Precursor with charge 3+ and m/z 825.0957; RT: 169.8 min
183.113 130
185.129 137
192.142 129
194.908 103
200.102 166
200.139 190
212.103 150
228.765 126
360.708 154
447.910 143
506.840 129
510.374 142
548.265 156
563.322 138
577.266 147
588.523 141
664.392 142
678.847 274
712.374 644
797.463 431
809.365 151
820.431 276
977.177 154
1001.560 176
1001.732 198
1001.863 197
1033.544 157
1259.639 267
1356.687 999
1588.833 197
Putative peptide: QTFEAVQTVLPPENVLQQFER [90%]
Formula: C111H173N29O35
Calculated mass: 2472.2649 Da
Bond coverage: 5 of 20
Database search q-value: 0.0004
Protein match: Type I restriction system specificity protein (hsdS-1, Q8KEK9)
Location: 366-386
Organism: Chlorobaculum tepidum
Labelled peaks:
* 1356.687 = y11
* 820.431 = y6
* 678.847 = y11++
* 1259.639 = y10
* 1033.544 = y8
* 212.103 = b2-H2O
* 577.266 = b5

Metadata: Species of origin: Chlorobaculum tepidum TLS. Recorded for this sample: material: whole cell lysate; time: 40 hours post incubation. enzyme=trypsin. The spectra were recorded with HCD fragmentation.